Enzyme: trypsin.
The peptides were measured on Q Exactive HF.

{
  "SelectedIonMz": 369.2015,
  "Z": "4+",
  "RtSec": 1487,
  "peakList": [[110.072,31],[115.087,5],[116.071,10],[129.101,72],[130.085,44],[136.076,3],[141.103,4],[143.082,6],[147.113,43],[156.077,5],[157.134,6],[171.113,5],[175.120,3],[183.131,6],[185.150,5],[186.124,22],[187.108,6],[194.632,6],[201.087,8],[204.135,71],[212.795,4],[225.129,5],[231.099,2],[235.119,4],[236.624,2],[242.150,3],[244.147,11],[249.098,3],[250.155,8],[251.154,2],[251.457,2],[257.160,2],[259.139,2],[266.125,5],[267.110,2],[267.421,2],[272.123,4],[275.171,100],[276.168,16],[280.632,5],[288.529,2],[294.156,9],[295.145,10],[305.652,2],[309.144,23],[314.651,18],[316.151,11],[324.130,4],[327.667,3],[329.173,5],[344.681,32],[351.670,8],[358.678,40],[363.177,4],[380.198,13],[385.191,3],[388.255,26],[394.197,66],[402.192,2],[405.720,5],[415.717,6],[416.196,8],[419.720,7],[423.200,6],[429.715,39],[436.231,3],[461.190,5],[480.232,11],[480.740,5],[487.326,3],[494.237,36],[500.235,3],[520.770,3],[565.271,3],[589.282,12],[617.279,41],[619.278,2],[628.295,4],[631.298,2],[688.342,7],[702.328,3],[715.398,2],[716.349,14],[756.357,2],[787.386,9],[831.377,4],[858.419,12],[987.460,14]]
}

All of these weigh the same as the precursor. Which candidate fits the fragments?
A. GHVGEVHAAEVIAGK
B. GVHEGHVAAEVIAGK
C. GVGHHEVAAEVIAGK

Answer: B
Match counts for b and y ions: 15 for A, 18 for B and 16 for C.

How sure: secure, 99%
Identified fragments: 110.072 = imm. H; 115.087 = int AA-CO; 129.101 = a2; 130.085 = y1-NH3; 143.082 = int AA; 147.113 = y1; 171.113 = int VA; 186.124 = y2-H2O; 187.108 = y2-NH3; 194.632 = y4++; 201.087 = int AE; 204.135 = y2; 242.150 = int VAA; 249.098 = int HE-H2O; 257.160 = y3-H2O; 267.110 = int HE; 272.123 = int AAE; 275.171 = y3; 294.156 = b3; 309.144 = b6++; 324.130 = int HEG; 358.678 = b7++; 385.191 = b8-H2O++; 388.255 = y4; 394.197 = b8++; 423.200 = b4; 429.715 = b9++; 461.190 = int HEGH; 487.326 = y5; 494.237 = b10++; 589.282 = a6; 617.279 = b6; 716.349 = b7; 787.386 = b8; 858.419 = b9; 987.460 = b10